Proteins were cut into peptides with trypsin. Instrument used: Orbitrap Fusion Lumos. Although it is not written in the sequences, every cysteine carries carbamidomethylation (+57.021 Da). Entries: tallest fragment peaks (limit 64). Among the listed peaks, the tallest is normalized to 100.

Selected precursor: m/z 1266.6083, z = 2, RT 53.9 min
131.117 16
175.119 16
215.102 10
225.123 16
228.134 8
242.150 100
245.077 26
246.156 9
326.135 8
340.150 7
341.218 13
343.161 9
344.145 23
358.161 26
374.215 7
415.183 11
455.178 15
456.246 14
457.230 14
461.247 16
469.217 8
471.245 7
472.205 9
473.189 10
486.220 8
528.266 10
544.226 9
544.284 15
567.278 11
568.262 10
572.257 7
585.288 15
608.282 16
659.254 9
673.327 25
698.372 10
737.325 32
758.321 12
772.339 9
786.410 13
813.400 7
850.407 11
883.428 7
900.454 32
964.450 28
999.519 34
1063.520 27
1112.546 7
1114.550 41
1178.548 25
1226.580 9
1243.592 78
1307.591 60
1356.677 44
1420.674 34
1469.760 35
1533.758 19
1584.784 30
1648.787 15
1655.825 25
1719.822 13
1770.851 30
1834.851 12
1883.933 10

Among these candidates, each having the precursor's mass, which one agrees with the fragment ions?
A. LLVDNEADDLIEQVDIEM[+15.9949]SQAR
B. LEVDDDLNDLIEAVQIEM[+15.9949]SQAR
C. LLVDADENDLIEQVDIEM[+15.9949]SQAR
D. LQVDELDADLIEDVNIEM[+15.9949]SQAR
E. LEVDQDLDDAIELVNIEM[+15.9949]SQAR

Choice D (LQVDELDADLIEDVNIEM[+15.9949]SQAR).

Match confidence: 99%
Ion assignments: y1 175.119, VD internal 215.102, b2-NH3 225.123, QV internal 228.134, b2 242.150, DE internal 245.077, y2 246.156, VDE-H2O internal 326.135, DEL-H2O internal 340.150, b3 341.218, QVD internal 343.161, VDE internal 344.145, DEL internal 358.161, y3 374.215, LDAD internal 415.183, b4 456.246, VDEL internal 457.230, y4 461.247, DLIE internal 471.245, QVDE internal 472.205, DELD internal 473.189, y5-CH4SO 544.284, b5-H2O 567.278, b5-NH3 568.262, b5 585.288, y5 608.282, y6-CH4SO 673.327, b6 698.372, y6 737.325, y7-CH4SO 786.410, b7 813.400, y7 850.407, y8-CH4SO 900.454, y8 964.450, y9-CH4SO 999.519, y9 1063.520, b10 1112.546, y10-CH4SO 1114.550, y10 1178.548, y11-CH4SO 1243.592, y11 1307.591, y12-CH4SO 1356.677, y12 1420.674, y13-CH4SO 1469.760, y13 1533.758, y14-CH4SO 1584.784, y14 1648.787, y15-CH4SO 1655.825, y15 1719.822, y16-CH4SO 1770.851, y16 1834.851, y17-CH4SO 1883.933